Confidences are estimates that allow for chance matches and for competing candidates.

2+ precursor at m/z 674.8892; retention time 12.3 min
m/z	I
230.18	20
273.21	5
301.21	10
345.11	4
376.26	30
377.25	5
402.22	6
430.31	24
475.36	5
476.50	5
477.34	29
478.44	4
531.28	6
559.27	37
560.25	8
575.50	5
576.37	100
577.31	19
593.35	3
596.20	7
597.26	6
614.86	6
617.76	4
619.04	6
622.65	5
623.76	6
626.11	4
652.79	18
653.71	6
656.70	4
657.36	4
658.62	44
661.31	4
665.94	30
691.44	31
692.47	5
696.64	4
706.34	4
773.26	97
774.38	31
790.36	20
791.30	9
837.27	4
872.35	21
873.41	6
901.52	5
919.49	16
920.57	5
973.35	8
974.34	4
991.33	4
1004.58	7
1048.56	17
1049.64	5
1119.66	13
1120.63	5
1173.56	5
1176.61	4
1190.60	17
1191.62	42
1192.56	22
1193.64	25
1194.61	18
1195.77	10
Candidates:
1) [+229.1629]-AEEVDVTK[+229.1629] (confidence 99%)
Calculated mass: 1347.7651 Da | Mass error: -1.0 ppm | Source protein: Microtubule-associated protein 1B (MAP1B, P46821) | Position in protein: 845-852
Assignments: 576.37 y3+, 773.26 b5+, 559.27 b3+, 774.38 b5+ 13C, 691.44 y4+, 376.26 y1+, 665.94 precursor-H2O++, 477.34 y2+, 430.31 b2+, 872.35 b6+, 790.36 y5+, 577.31 y3+ 13C, 1048.56 y7+, 919.49 y6+, 301.21 b1+, 791.30 y5+ 13C, 560.25 b3+ 13C, 973.35 b7+, 531.28 a3+, 873.41 b6+ 13C, 402.22 a2+, 692.47 y4+ 13C, 920.57 y6+ 13C, 901.52 y6-H2O+, 273.21 a1+, 377.25 y1+ 13C, 1049.64 y7+ 13C, 478.44 y2+ 13C, 974.34 b7+ 13C

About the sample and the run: Organism(s): Homo sapiens. Conditions of this sample: material: cells (streptavidin-enriched proximity-labeled proteins); genotype: doxycycline-inducible AT1R-APEX overexpression; extract: biotin-streptavidin enrichment; method: TMT multiplexed labeling, Orbitrap. Digest: trypsin. Method used for fragmentation: CID. Fragment masses are of low resolution, good to about 0.5 m/z.